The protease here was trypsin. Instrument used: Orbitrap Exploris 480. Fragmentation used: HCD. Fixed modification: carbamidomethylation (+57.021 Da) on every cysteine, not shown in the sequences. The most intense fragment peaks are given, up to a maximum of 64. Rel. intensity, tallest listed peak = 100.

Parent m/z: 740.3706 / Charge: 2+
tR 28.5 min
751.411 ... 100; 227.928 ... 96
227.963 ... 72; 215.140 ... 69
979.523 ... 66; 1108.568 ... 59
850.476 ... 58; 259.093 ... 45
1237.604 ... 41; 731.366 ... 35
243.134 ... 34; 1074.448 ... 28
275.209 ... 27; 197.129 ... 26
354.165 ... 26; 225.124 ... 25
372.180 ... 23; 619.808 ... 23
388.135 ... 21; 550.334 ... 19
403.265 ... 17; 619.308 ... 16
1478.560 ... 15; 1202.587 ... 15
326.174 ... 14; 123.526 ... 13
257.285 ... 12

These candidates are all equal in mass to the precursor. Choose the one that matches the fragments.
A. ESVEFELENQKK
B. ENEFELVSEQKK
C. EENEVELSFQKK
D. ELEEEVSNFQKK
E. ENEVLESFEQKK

Choice D, ELEEEVSNFQKK. Ion types: b and y; matched: 2 for A, 2 for B, 4 for C, 11 for D and 2 for E.

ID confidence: 0.99
Marked peaks: 751.411 is y6, 215.140 is a2, 979.523 is y8, 1108.568 is y9, 850.476 is y7, 259.093 is int(EE), 1237.604 is y10, 731.366 is parent-H2O 2+, 243.134 is b2, 275.209 is y2, 354.165 is b3-H2O, 225.124 is b2-H2O, 372.180 is b3, 619.808 is y10 2+ isotope, 388.135 is int(EEE), 550.334 is y4, 403.265 is y3, 619.308 is y10 2+